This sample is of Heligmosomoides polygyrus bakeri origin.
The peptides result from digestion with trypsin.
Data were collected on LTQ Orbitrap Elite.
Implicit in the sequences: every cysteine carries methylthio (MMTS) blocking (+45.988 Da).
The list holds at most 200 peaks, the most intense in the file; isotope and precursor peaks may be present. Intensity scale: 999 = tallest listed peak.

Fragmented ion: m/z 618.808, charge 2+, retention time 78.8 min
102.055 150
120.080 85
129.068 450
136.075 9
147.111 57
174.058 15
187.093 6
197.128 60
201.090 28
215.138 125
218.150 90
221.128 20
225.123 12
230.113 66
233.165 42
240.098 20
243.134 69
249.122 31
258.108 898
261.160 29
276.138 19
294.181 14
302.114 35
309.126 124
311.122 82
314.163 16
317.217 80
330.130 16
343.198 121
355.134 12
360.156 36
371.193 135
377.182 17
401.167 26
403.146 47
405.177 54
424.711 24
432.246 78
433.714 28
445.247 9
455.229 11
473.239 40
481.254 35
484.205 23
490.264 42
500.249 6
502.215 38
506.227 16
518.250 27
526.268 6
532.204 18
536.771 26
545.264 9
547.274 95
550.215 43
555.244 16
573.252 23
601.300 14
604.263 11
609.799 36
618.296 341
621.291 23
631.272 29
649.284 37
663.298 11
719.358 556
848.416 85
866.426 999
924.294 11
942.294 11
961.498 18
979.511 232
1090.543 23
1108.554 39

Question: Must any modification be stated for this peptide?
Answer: No reportable modification.

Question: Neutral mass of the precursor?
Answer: 1235.601 Da, obtained as 2 × (m/z − 1.00728).

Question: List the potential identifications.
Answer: GAEIFTADDVAK (99%)

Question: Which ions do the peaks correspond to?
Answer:
immonium E	102.055
immonium F	120.080
b2	129.068
y1	147.111
int EI-CO	215.138
y2	218.150
int FT-CO	221.128
int EI-H2O	225.123
a3	230.113
int IF-CO	233.165
b3-H2O	240.098
int EI	243.134
int FT	249.122
b3	258.108
int IF	261.160
y3	317.217
int DDV	330.130
a4	343.198
b4	371.193
int ADDV	401.167
int TADD	403.146
y8-H2O^2	424.711
y4	432.246
y8^2	433.714
y9-H2O^2	481.254
y9^2	490.264
b5-H2O	500.249
y5	547.274
b6-H2O	601.300
prec-H2O^2	609.799
y7	719.358
y8-H2O	848.416
y8	866.426
y9-H2O	961.498
y9	979.511
y10-H2O	1090.543
y10	1108.554

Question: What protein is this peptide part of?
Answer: GLOBIN domain-containing protein (HPBE_LOCUS26522, A0A183GV03), residues 67 to 78.

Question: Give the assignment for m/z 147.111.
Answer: The m/z 147.111 peak is y1, meaning the last residue (K), charge 1+.